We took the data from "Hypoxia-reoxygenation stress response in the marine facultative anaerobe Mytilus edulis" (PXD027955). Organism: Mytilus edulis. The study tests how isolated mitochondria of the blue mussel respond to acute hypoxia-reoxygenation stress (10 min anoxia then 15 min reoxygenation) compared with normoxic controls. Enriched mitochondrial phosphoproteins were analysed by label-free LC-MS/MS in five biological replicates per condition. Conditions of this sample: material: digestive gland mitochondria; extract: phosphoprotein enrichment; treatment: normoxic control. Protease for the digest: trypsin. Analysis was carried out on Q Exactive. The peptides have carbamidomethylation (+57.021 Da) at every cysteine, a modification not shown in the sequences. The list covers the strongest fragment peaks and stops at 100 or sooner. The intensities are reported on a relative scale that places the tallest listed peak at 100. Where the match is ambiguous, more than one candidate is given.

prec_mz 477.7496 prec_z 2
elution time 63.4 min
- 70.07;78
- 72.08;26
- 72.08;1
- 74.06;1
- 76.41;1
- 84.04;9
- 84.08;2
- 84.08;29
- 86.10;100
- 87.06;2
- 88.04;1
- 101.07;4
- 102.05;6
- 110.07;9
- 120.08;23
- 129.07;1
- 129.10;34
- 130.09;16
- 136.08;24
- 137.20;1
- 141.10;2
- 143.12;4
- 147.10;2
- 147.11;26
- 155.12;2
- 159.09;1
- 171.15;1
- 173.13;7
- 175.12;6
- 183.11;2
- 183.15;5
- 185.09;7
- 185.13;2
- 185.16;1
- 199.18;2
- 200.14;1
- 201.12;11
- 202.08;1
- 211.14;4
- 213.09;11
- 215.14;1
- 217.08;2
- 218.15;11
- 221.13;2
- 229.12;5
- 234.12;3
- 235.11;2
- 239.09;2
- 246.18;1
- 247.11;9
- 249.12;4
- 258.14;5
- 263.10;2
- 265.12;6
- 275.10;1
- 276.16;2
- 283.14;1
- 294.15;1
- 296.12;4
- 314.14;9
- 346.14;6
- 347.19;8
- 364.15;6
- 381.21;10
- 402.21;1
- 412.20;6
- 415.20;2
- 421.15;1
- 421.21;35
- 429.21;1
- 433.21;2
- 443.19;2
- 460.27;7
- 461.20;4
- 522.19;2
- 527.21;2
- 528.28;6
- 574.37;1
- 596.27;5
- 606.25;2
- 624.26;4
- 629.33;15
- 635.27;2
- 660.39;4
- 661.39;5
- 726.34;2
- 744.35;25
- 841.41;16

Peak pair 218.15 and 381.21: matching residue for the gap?
A difference of 163.06 is observed; it matches tyrosine (Y), residue mass 163.06.

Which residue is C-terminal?
Lysine, symbol K.

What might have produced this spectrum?
  LPDTFYAK (high)

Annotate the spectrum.
70.07 = immonium P | 74.06 = immonium T | 84.08 = immonium K-NH3 | 86.10 = immonium L/I | 88.04 = immonium D | 120.08 = immonium F | 129.10 = y1-H2O | 130.09 = y1-NH3 | 136.08 = immonium Y | 147.11 = y1 | 183.15 = a2 | 185.09 = internal PD-CO | 200.14 = y2-H2O | 201.12 = y2-NH3 | 211.14 = b2 | 213.09 = internal PD | 217.08 = internal DT | 218.15 = y2 | 221.13 = internal TF-CO | 235.11 = internal YA | 249.12 = internal TF | 296.12 = internal PDT-H2O | 314.14 = internal PDT | 346.14 = internal DTF-H2O | 364.15 = internal DTF | 381.21 = y3 | 412.20 = y7-H2O++ | 421.21 = y7++ | 527.21 = internal DTFY | 528.28 = y4 | 624.26 = internal PDTFY | 629.33 = y5 | 726.34 = y6-H2O | 744.35 = y6 | 841.41 = y7

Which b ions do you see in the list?
b2.

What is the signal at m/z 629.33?
The peak at m/z 629.33 is y5: the last 5 residues (TFYAK), charge 1+.